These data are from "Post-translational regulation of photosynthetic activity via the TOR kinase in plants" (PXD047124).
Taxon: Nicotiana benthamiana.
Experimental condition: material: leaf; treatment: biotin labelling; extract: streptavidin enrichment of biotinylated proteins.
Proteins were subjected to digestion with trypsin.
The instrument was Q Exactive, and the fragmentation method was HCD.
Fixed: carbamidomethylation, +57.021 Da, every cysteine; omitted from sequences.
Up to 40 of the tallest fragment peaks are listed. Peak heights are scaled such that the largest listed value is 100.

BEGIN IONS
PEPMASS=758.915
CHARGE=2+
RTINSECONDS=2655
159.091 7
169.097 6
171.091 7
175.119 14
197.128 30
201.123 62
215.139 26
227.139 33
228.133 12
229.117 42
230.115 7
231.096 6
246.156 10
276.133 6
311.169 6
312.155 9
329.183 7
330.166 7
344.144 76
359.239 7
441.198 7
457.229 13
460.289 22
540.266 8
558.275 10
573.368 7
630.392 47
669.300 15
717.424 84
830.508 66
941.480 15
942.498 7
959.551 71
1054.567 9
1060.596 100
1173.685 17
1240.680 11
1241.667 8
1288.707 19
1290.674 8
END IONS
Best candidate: DLDLTELSGITIAR (almost certain)
Elemental formula: C65H113N17O24; Measured neutral mass: 1515.815 Da; Order not shown by the fragments: D1-L2
Annotation: 175.119: y1+ | 246.156: y2+ | 359.239: y3+ | 460.289: y4+ | 573.368: y5+ | 630.392: y6+ | 717.424: y7+ | 830.508: y8+ | 959.551: y9+ | 1060.596: y10+ | 1173.685: y11+ | 1288.707: y12+ | 229.117: b2+ | 344.144: b3+ | 457.229: b4+ | 558.275: b5+ | 540.266: b5-H2O+ | 201.123: a2+ | 197.128: internal-LT-H2O | 215.139: internal-LT | 231.096: internal-TE | 312.155: internal-DLT-H2O | 330.166: internal-DLT